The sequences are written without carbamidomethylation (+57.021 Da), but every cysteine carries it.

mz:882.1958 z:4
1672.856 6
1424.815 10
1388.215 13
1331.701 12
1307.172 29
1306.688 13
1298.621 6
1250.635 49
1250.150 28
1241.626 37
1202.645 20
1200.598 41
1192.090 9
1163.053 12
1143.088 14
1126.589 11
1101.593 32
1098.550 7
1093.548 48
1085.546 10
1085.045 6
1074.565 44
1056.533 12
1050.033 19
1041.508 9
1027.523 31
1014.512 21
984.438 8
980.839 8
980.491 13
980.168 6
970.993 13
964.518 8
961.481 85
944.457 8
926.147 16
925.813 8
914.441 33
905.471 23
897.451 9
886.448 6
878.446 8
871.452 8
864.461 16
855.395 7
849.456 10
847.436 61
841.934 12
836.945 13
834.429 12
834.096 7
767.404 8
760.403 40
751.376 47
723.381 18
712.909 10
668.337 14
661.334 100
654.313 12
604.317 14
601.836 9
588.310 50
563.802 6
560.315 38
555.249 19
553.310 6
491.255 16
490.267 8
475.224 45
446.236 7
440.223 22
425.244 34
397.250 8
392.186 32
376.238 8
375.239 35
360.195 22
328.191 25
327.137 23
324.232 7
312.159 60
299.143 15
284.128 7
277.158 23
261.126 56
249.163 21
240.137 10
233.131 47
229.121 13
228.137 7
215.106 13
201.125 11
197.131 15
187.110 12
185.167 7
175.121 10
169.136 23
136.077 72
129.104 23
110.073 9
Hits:
#1 YPVDLYYLVDVSASMHNNIEKLNSVGNDLSR (prob. 95%)
Calculated mass: 3524.7246 Da
Error: +8.4 ppm
Bond coverage: 26 of 30
From protein: Integrin beta-8 (ITGB8, P26012)
Protein positions: 145-175
Protein's organism: Homo sapiens
Precursor neutral mass: 3524.754 Da
Order not fixed by the main ion series: Y1-P2, N17-I19, L29-S30
Fragment matches: 661.334 (y6), 961.481 (y9), 136.077 (Y immonium), 847.436 (y8), 312.159 (PVD internal), 261.126 (b2), 588.310 (b5), 1093.548 (y20²⁺), 751.376 (b6), 233.131 (a2), 475.224 (b4), 1074.565 (y10), 1200.598 (y22²⁺), 760.403 (y7), 560.315 (a5), 1241.626 (b10), 375.239 (y3), 425.244 (PVDL internal), 914.441 (b7), 392.186 (DLY internal), 1027.523 (b8), 328.191 (VDL internal), 277.158 (LY internal), 905.471 (y16²⁺), 327.137 (YY internal), 169.136 (PV-CO internal), 360.195 (b3), 440.223 (LYY internal), 1014.512 (y18²⁺), 249.163 (LY-CO internal), 1050.033 (y19²⁺), 555.249 (DLYY internal), 723.381 (a6), 926.147 (y25³⁺ M+1), 491.255 (VDLY internal), 299.143 (YY-CO internal), 197.131 (PV internal), 604.317 (y5), 1143.088 (y21²⁺), 1388.215 (y25²⁺), 229.121 (DL internal), 215.106 (VD internal), 836.945 (y15²⁺), 970.993 (y17²⁺), 187.110 (VS internal), 1331.701 (y12), 1126.589 (b9), 201.125 (LS internal), 175.121 (y1), 110.073 (H immonium), 1041.508 (y19-NH3²⁺), 1192.090 (y22-NH3²⁺), 601.836 (y11²⁺), 944.457 (y9-NH3), 871.452 (y24³⁺), 490.267 (y4), 925.813 (y25³⁺), 228.137 (NI internal), 886.448 (a7), 980.168 (y26³⁺), 553.310 (LYYL internal)

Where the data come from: Species sampled: Homo sapiens. Digested with trypsin. Fragmentation type: HCD.